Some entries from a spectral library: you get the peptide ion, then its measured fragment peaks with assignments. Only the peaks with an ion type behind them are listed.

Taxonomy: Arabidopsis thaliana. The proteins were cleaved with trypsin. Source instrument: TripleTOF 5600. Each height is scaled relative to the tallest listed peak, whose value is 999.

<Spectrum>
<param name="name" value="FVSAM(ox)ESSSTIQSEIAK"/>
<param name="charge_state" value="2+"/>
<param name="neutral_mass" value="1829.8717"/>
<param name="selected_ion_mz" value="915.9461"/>
<x>218.151 219.153 247.144 316.162 524.255 547.309 552.256 658.333 675.367 788.448 889.516 976.520 1063.561 1150.593 1279.644 1426.677 1584.758 1684.792</x>
<height>142 248 266 160 272 248 195 160 355 301 213 426 833 571 999 762 266 160</height>
<annotation>"y2" "a2" "b2" "b3-H2O" "a5" "y5" "b5" "y6-NH3" "y6" "y7" "y8" "y9" "y10" "y11" "y12" "y13" "y15" "b16"</annotation>
</Spectrum>
Confidence: 99%

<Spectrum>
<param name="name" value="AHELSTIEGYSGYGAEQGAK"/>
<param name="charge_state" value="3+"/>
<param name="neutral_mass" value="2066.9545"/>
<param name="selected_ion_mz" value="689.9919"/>
<x>136.077 147.112 338.144 386.200 451.232 484.231 594.779 603.307 621.300 660.332 734.392 752.398 823.391 880.420 897.411 938.464 967.448 1130.512 1187.519 1316.598</x>
<height>491 109 164 164 328 164 201 330 328 994 218 218 655 726 164 619 999 328 245 118</height>
<annotation>"immonium Y" "y1" "b3" "y4-NH3" "b4" "y10²⁺" "b11²⁺" "y6" "b6-H2O" "y7" "b7-H2O" "b7" "y8" "y9" "b17²⁺" "b9" "y10" "y11" "y12" "y13"</annotation>
</Spectrum>
Confidence: 99%

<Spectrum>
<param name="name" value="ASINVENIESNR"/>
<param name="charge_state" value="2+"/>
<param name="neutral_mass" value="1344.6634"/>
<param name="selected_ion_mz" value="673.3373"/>
<x>254.151 327.202 376.193 386.206 505.233 537.768 618.321 664.835 732.358 844.389 861.407 960.482 970.502 1057.479 1074.517</x>
<height>108 117 198 131 332 102 101 189 288 81 999 290 108 81 640</height>
<annotation>"b3-H2O" "INV internal" "y3" "b4" "y4" "y9²⁺" "y5" "prec-NH3²⁺" "y6" "y7-NH3" "y7" "y8" "b9" "y9-NH3" "y9"</annotation>
</Spectrum>
Confidence: 99%

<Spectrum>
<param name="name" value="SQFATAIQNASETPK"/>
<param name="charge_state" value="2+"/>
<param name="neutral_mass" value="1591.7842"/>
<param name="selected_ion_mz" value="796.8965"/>
<x>216.100 244.166 345.211 365.176 434.205 457.231 588.282 614.324 632.318 746.368 787.893 788.377 874.424 987.506 1058.558 1159.581 1377.711</x>
<height>470 435 323 323 220 999 204 603 220 766 367 604 617 926 839 663 267</height>
<annotation>"b2" "y2" "y3" "y7-NH3²⁺" "b4" "y4-NH3" "b6-H2O" "y6-H2O" "y6" "y7" "prec-H2O²⁺" "prec-NH3²⁺" "y8" "y9" "y10" "y11" "y13"</annotation>
</Spectrum>
Confidence: 99%